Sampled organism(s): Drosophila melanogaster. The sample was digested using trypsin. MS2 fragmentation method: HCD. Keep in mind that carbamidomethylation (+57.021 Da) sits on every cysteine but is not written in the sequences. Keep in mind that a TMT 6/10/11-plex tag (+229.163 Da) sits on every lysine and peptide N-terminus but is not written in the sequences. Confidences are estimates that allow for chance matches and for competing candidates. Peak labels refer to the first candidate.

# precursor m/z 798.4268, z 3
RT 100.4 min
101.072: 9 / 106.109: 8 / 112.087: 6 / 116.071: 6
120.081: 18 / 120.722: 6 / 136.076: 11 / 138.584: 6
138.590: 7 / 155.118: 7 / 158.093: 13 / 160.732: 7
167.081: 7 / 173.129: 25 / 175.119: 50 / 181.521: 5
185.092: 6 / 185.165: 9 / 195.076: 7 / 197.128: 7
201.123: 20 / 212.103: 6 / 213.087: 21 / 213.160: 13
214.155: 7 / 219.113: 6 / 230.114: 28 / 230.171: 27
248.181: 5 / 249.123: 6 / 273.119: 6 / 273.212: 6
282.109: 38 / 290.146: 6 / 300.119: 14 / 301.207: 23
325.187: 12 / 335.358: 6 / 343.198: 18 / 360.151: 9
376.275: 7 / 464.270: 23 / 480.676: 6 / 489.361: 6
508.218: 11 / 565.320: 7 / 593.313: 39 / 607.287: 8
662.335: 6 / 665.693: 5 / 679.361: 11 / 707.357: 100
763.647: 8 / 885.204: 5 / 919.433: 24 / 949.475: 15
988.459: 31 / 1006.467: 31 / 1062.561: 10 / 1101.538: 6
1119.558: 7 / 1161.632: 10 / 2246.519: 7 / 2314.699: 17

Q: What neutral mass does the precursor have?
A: The calculation (m/z − 1.00728) × 3 returns 2392.259 Da.

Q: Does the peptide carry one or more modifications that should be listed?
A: No, there is none to report.

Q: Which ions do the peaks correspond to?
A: 175.119: y1 | 290.146: y2 | 508.218: y4 | 607.287: y5 | 949.475: y8 | 1062.561: y9 | 1161.632: y10 | 301.207: b1 | 464.270: b2 | 593.313: b3 | 707.357: b4 | 919.433: b6 | 1006.467: b7 | 1119.558: b8 | 158.093: y1-17 | 273.119: y2-17 | 360.151: y3-17 | 988.459: b7-18 | 1101.538: b8-18 | 273.212: a1 | 565.320: a3 | 679.361: a4 | 173.129: int SL-28 | 185.092: int PD-28 | 185.165: int LV-28 | 201.123: int SL | 212.103: int NP | 213.087: int PD | 213.160: int LV | 230.114: int TQ | 282.109: int PDS-18 | 300.119: int PDS | 325.187: int LTQ-18 | 343.198: int LTQ | 101.072: imm(Q) | 112.087: imm(R-17) | 136.076: imm(Y) | 230.171: whole tag

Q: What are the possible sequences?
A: AYENPDSLLVLTQIVMSDR
How sure: confident, 99%
Close rivals: none close

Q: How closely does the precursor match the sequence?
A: Theoretical m/z 798.4243; mass error +3.1 ppm.

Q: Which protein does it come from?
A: FI03275p (CG32164-RA, B5RIL6), residues 71 to 89 (not unique: other genes encoding it, 2).

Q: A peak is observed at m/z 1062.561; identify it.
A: The ion observed at m/z 1062.561 is y9. It represents the last 9 residues (LTQIVMSDR), charge 1+.

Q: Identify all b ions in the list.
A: b1, b2, b3, b4, b6, b7 and b8.